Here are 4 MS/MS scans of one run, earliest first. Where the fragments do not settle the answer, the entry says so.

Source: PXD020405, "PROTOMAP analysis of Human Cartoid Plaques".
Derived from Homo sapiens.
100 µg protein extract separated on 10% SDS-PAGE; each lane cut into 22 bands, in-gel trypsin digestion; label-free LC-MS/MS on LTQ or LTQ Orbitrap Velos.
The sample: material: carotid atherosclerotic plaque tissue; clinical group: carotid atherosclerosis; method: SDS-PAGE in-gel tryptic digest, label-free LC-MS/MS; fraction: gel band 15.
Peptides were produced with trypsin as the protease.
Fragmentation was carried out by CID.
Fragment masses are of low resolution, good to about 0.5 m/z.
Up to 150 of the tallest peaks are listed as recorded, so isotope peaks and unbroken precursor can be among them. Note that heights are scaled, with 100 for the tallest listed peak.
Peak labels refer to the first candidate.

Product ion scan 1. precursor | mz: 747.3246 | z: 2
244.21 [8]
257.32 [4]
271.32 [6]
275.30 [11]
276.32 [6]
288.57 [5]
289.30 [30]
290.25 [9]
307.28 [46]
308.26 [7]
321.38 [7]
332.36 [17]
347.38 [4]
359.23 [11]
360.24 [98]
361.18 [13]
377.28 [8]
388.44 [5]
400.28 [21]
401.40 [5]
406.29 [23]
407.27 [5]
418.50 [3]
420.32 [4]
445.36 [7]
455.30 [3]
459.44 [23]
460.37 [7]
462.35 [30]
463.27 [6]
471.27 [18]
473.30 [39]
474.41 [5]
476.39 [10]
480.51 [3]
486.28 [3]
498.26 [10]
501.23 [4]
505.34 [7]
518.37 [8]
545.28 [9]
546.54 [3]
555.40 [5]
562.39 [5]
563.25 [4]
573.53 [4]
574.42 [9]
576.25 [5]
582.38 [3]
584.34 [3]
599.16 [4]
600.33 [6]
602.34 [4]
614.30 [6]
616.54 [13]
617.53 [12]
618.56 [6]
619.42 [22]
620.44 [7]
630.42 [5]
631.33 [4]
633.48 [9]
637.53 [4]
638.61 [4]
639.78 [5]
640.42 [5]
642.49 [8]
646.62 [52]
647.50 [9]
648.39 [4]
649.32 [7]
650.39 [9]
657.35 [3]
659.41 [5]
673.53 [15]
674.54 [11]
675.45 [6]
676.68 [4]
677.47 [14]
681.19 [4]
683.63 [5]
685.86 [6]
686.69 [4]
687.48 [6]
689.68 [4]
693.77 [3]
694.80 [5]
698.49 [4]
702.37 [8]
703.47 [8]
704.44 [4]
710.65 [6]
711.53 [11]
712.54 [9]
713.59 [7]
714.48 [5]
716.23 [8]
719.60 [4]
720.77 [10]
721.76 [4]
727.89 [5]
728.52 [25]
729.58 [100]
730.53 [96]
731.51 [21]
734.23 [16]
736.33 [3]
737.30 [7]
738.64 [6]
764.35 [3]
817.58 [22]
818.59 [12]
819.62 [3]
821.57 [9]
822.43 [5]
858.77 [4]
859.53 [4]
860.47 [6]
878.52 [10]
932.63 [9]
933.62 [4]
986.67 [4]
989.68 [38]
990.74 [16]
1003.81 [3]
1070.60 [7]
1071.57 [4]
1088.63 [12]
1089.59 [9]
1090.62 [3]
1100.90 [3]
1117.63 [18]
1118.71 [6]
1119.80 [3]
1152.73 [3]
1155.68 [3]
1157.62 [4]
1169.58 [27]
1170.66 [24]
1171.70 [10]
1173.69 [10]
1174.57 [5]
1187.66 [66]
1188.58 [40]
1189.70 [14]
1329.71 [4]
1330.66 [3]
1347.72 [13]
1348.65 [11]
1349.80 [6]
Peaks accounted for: none made
ID: no reliable match

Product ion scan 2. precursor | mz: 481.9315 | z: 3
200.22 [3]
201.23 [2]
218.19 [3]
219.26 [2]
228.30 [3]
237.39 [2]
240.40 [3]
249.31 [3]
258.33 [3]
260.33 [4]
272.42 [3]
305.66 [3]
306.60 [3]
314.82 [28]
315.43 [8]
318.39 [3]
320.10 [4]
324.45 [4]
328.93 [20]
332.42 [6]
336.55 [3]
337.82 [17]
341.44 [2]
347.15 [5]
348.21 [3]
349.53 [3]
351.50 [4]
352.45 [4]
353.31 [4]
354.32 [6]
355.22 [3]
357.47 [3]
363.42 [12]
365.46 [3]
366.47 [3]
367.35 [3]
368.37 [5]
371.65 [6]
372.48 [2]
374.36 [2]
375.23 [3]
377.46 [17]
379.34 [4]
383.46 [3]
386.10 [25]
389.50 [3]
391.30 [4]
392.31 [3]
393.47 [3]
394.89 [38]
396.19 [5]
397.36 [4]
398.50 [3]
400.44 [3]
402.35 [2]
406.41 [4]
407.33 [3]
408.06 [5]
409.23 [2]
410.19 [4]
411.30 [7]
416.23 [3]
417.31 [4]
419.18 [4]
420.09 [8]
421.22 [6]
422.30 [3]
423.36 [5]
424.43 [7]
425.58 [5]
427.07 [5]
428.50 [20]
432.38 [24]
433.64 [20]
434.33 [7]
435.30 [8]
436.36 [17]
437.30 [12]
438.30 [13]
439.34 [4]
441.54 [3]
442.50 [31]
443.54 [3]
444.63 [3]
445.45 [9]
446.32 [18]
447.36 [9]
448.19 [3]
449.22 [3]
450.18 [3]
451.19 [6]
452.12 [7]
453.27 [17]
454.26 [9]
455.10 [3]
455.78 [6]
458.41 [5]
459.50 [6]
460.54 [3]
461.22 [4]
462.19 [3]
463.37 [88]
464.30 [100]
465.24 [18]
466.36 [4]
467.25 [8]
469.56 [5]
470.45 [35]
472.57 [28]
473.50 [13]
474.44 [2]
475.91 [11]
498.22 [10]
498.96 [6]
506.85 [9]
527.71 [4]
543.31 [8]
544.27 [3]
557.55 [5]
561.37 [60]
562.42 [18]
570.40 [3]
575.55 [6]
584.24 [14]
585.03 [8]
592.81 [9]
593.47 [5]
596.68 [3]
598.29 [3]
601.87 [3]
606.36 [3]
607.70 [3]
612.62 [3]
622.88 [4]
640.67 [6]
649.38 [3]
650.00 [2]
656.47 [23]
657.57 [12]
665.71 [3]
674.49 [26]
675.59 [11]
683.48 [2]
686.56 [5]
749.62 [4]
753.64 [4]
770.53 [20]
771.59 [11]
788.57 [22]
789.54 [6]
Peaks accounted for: [(260.33, "y2"), (432.38, "y4"), (561.37, "y5"), (674.49, "y6"), (337.82, "y6++"), (788.57, "y7"), (394.89, "y7++"), (543.31, "b5"), (656.47, "b6"), (770.53, "b7"), (442.50, "b8++"), (506.85, "b9++"), (592.81, "b11++"), (328.93, "b6++ or y6-H2O++"), (386.10, "b7++ or y7-H2O++"), (544.27, "b5 isotope"), (562.42, "y5 isotope"), (657.57, "b6 isotope"), (675.59, "y6 isotope"), (771.59, "b7 isotope"), (789.54, "y7 isotope")]
ID: AERDALNIETAIK
Match confidence: almost certain, 99%
Monoisotopic mass: 1442.7729 Da
Order not fixed by the main ion series: A1-A5, T10-A11, I12-K13

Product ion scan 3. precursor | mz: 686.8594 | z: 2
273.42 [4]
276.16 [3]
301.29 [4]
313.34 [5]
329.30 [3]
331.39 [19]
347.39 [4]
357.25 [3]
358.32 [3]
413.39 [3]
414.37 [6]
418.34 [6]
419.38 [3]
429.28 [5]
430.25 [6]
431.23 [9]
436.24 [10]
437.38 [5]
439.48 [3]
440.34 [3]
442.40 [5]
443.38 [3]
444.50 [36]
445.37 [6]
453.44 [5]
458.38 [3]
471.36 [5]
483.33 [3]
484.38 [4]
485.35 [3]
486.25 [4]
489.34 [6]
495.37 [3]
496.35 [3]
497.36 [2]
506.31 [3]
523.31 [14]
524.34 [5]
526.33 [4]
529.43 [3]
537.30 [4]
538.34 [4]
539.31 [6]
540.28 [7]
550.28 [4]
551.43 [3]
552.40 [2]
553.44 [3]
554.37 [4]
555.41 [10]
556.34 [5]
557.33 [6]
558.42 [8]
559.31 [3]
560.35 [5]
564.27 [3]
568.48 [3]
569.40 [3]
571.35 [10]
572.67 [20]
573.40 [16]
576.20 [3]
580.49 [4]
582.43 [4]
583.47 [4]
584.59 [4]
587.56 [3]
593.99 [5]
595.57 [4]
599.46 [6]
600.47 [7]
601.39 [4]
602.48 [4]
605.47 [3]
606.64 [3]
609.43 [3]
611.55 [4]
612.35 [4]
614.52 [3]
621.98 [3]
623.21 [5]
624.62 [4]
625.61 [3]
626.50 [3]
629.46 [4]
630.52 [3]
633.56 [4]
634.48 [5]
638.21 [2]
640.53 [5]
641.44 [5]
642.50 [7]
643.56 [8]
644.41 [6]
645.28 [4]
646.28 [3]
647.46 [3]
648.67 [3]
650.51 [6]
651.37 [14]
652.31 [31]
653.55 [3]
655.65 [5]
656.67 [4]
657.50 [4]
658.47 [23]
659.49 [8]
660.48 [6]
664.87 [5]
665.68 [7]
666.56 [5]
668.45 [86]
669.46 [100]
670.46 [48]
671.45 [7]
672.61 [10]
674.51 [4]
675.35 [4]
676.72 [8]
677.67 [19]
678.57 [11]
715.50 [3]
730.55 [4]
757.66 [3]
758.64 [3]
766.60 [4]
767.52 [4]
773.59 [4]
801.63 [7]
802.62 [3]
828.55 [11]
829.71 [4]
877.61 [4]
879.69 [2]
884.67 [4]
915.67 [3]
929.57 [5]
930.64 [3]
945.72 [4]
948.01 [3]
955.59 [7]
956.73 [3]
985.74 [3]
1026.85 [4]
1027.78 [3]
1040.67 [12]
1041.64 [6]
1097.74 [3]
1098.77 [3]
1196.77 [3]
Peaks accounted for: [(347.39, "y3"), (801.63, "y8"), (444.50, "b4"), (572.67, "b5"), (643.56, "b6"), (884.67, "b8"), (1097.74, "b11"), (1040.67, "y10-NH3"), (555.41, "b5-NH3"), (445.37, "b4 isotope"), (556.34, "b5-NH3 isotope"), (802.62, "y8 isotope"), (1041.64, "y10-NH3 isotope")]
ID: DLSQQAQLAAAEK
Match confidence: highly likely, 95%
Monoisotopic mass: 1371.6994 Da
Order not fixed by the main ion series: D1-Q4, Q7-L8, E12-K13

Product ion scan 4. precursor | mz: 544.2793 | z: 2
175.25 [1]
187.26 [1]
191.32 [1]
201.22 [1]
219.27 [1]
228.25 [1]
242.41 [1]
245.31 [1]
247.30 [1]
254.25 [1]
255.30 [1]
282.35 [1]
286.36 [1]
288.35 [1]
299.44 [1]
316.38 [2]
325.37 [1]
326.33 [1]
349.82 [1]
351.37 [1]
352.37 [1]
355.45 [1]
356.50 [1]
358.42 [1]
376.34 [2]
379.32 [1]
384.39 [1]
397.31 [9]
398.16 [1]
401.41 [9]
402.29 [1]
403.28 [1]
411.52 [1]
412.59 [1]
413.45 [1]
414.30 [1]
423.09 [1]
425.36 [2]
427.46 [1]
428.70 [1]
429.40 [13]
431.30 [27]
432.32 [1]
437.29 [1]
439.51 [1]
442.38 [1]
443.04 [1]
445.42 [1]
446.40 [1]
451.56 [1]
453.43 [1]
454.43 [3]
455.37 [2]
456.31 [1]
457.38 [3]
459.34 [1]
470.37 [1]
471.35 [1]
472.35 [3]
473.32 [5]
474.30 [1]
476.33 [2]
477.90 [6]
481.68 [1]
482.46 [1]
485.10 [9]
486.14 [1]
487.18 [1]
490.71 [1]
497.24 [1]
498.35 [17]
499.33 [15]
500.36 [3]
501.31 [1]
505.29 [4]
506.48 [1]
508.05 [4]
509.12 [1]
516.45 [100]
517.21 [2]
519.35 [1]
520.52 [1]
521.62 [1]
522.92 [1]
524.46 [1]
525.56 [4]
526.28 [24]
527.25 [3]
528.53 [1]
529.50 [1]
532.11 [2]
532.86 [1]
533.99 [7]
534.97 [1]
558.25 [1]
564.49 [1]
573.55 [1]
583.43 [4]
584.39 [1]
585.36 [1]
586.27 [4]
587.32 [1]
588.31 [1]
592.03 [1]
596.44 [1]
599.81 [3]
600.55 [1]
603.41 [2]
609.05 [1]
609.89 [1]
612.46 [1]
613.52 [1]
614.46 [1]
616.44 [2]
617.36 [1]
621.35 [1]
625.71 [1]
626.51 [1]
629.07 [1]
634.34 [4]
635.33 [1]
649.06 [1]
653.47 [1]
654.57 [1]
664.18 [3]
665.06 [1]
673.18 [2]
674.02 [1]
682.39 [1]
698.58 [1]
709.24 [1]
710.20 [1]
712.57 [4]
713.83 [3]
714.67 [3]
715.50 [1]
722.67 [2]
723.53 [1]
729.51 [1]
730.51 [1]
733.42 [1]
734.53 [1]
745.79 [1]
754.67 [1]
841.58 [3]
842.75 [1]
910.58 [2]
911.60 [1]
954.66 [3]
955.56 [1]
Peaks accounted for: [(376.34, "y3"), (505.29, "y4"), (634.34, "y5"), (454.43, "b4"), (583.43, "b5"), (712.57, "b6"), (841.58, "b7"), (954.66, "b8"), (506.48, "y4 isotope"), (584.39, "b5 isotope"), (635.33, "y5 isotope"), (842.75, "b7 isotope"), (955.56, "b8 isotope")]
ID: IQLVEEELD
Match confidence: highly likely, 85%
Monoisotopic mass: 1086.5445 Da
Order not fixed by the main ion series: I1-V4